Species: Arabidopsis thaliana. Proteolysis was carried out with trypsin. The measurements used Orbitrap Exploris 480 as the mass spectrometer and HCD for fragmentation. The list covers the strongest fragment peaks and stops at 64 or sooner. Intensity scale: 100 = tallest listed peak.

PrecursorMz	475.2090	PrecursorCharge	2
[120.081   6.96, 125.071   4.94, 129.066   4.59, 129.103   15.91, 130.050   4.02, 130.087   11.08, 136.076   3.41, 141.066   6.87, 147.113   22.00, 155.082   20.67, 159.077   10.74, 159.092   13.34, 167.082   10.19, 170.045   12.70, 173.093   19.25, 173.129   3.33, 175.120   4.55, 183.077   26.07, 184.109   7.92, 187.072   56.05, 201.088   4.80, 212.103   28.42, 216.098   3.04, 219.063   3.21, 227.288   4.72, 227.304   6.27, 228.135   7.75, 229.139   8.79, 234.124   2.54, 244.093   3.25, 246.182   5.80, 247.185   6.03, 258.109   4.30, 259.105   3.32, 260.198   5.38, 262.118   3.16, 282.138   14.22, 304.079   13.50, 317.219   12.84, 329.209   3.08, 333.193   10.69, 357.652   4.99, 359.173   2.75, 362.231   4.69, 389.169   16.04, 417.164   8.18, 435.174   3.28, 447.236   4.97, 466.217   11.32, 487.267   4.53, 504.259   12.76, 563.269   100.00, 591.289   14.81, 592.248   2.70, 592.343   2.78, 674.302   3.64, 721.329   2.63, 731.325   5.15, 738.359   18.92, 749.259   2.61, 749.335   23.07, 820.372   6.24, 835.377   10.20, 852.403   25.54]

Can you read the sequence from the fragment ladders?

In neutral form, the 2+ precursor at m/z 475.2090 has a mass of 948.403 Da.

y series, reading in from the C-terminus, initial value water plus a proton (19.018):
y1 147.113: +128.095 = K
y2 260.198: +113.085 = L/I
y3 317.219: +57.021 = G
y4 466.217: +148.998 = C(+45.99)
y5 563.269: +97.052 = P
y 749.335: +186.066 = a mass that would fit W, or A + D, or E + G
y 820.372: +71.037 = A
How far from the last y ion to MH+? 129.04 = E

Take a proton (1.007) as the start and read the b series from the N-terminus:
b2 201.088: +200.081 = a mass that would fit A + E
b3 258.109: +57.021 = G

Across the two ladders, b 258.109 to the complement of y 563.269: 129.04 = E

The peptide assignment is EAGEPC[Methylthio]GLK, for which the calculated mass is 948.404 Da. The mass differences alone cannot distinguish L from I.

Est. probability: 0.99
Explained peaks: y5 563.27 | b2-H2O 183.08 | y7 749.34 | y1 147.11 | a2 173.09 | y1-H2O 129.10 | y5++ 282.14 | internal-PC[Methylthio]G 304.08 | y3 317.22 | y4 466.22 | y1-NH3 130.09 | internal-PC[Methylthio]GL 417.16 | y8 820.37 | y2 260.20 | y7-H2O 731.33 | b2 201.09 | b3 258.11 | y6-H2O 674.30